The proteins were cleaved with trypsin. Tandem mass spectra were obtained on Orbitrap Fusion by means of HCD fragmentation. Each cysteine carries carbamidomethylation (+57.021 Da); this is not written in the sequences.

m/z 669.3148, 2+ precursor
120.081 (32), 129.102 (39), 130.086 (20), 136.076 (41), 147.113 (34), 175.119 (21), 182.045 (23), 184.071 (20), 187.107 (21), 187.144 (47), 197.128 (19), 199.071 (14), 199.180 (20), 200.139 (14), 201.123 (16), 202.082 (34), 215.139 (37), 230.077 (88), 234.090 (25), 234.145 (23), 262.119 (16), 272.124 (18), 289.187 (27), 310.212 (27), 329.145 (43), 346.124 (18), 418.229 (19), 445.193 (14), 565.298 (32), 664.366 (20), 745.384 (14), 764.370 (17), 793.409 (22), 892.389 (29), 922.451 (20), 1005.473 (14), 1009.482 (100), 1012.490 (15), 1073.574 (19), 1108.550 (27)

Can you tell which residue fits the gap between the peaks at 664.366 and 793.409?
The interval measures 129.043 and matches glutamate (E), residue mass 129.043.

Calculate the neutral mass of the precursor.
M = (m/z − 1.00728) × 2 = 1336.615 Da.

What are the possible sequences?
NDVSEEVFEAAK (0.99)

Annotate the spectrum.
mz,ion
120.081,Imm-F
129.102,y1-H2O
130.086,y1-NH3
147.113,y1
187.107,internal VS
200.139,y2-H2O
201.123,y2-NH3
202.082,a2
230.077,b2
272.124,internal EAA
289.187,y3
329.145,b3
346.124,internal SEE
418.229,y4
445.193,internal VSEE
565.298,y5
664.366,y6
793.409,y7
922.451,y8
1009.482,y9
1108.550,y10

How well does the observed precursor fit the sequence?
Error +0.3 ppm vs. calculated m/z 669.3146.